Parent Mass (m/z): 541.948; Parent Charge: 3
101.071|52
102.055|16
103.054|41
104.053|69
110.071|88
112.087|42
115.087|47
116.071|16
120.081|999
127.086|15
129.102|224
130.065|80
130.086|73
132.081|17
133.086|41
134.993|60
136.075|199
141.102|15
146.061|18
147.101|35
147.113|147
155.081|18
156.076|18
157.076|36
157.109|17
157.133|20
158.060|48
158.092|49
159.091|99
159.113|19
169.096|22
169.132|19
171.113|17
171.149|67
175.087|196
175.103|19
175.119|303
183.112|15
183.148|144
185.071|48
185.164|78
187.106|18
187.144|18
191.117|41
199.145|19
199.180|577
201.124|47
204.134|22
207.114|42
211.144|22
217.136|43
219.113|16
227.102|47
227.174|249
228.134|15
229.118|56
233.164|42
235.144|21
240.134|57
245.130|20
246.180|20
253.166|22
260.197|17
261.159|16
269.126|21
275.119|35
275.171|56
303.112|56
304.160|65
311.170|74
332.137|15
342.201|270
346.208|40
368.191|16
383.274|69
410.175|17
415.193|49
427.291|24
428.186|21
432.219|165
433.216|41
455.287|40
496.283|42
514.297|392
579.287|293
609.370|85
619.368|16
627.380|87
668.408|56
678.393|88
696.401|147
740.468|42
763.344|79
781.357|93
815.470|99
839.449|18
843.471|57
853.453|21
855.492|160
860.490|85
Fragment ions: y1 (175.119), y2 (304.160), y3 (432.219), y4 (579.287), b2 (227.174), b3 (383.274), b5 (609.370), b6 (696.401), y1-H2O (157.109), y1-NH3 (158.092), y3-NH3 (415.193), b6-H2O (678.393), a2 (199.180), a6 (668.408), int PE (227.102), int LRPE (496.283), Imm-Q (101.071), Imm-E (102.055), Imm-R-NH3 (112.087), Imm-F (120.081), Imm-Y (136.075), Imm-W (159.091)
Potential peptides:
- ILRPESYWFQER (prob. 99%)
Modified residues: none; Calculated mass: 1622.8205 Da; Protein match: Photosystem I reaction center subunit IV (PCOR1329_LOCUS70503, A0ABN9WTU9); Location: 72-83; Neutral mass: 1622.822 Da; Order not fixed by the main ion series: P4-E5, Y7-W8

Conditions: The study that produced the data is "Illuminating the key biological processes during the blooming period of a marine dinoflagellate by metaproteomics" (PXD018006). Species sampled: Prorocentrum donghaiense. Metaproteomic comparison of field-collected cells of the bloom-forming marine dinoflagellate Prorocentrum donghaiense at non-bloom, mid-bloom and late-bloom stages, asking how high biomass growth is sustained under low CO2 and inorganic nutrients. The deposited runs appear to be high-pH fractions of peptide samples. Enzyme: trypsin. Fragmentation: HCD; instrument: Q Exactive HF.